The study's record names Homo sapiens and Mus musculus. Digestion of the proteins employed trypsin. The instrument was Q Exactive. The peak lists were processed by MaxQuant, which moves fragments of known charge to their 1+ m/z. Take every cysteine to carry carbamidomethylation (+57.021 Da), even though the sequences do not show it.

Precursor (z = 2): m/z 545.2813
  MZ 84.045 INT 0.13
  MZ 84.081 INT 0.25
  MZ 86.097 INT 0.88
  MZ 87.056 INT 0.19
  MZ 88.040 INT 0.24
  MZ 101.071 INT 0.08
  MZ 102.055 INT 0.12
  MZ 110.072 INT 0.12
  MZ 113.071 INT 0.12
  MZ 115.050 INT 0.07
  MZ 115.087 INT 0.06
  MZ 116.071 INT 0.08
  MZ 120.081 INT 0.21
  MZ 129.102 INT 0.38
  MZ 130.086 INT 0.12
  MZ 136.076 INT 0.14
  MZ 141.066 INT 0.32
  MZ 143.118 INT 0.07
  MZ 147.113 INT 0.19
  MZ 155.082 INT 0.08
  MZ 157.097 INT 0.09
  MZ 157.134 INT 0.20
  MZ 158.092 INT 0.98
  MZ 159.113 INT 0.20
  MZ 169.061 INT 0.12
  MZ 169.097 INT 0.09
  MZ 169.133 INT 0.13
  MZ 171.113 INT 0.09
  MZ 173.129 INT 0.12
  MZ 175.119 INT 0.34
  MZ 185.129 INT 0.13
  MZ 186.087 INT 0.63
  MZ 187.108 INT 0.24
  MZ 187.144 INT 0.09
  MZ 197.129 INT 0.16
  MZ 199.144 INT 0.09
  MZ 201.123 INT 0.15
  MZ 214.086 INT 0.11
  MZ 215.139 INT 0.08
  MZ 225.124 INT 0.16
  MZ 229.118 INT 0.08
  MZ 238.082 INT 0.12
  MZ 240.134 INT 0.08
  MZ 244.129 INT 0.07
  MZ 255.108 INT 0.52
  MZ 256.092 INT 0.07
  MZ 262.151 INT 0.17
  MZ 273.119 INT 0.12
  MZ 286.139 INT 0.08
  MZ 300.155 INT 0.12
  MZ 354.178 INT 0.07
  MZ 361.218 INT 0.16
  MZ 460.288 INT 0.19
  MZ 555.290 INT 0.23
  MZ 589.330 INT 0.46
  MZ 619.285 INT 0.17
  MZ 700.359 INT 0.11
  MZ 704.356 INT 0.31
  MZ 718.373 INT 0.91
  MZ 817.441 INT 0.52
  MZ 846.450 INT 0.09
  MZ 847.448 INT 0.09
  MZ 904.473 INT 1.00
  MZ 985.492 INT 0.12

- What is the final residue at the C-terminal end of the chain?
  Arginine, i.e. R.

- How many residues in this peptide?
  10 residues long.

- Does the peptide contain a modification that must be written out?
  No, none.

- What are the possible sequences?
  NASVEEVVSR
Conf.: 99%

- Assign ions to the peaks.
  904.473 y8 | 158.092 a2 | 718.373 y6 | 186.087 b2 | 255.108 b3-H2O | 817.441 y7 | 589.330 y5 | 175.119 y1 | 187.108 int. SV | 159.113 int. SV-CO | 87.056 a1 | 460.288 y4 | 262.151 y2 | 361.218 y3 | 201.123 int. VE-CO | 84.045 imm E-H2O | 102.055 imm E | 169.061 b2-NH3 | 273.119 b3 | 700.359 y6-H2O | 169.097 int. SV-H2O | 199.144 int. VV | 229.118 int. VE | 354.178 b4-H2O | 256.092 b3-NH3

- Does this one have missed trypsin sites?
  No site was missed.

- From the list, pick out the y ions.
  y1, y2, y3, y4, y5, y6, y7 and y8.

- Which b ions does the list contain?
  b2 and b3.

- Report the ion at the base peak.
  The identity of the m/z 904.473 peak is y8: the last 8 residues (SVEEVVSR), charge 1+.